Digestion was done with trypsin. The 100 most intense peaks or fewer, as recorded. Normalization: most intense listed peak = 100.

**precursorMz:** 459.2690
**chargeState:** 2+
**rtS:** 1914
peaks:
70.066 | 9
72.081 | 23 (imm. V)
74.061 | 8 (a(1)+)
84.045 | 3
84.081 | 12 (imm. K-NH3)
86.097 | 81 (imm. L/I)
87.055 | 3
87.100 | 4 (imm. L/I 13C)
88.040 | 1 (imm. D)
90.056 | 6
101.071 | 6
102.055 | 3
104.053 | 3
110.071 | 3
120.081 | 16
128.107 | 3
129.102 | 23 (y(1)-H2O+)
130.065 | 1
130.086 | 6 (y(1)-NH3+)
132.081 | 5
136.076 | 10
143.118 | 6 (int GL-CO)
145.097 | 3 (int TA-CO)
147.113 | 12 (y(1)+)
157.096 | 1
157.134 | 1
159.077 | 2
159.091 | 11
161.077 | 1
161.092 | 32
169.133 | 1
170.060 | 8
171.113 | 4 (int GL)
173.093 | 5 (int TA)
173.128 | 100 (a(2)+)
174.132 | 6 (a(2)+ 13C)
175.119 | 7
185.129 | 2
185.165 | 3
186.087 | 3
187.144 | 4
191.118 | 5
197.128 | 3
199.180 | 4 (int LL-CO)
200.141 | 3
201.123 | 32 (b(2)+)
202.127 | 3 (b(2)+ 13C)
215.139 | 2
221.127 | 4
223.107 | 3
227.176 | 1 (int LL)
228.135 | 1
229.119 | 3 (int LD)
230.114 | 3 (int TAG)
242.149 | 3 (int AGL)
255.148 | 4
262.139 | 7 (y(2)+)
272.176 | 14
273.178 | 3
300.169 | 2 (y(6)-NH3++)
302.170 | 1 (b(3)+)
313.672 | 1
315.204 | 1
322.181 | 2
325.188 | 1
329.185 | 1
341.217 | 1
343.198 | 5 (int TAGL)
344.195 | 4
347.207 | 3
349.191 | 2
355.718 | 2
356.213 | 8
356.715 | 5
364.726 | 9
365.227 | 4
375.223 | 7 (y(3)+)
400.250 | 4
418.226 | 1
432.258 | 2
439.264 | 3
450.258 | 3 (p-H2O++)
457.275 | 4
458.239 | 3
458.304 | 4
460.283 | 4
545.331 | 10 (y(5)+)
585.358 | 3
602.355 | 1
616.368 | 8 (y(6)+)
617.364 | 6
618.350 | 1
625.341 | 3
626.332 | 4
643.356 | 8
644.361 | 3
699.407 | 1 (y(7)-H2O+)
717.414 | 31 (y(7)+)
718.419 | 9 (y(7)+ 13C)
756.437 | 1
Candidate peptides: {"TVTAGLLDK": "secure, 99%"}
Modified residues: none
Calculated mass: 916.5229 Da
Precursor mass error: +0.5 ppm
Bonds covered: 6 of 8
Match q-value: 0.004
Measured neutral mass: 916.523 Da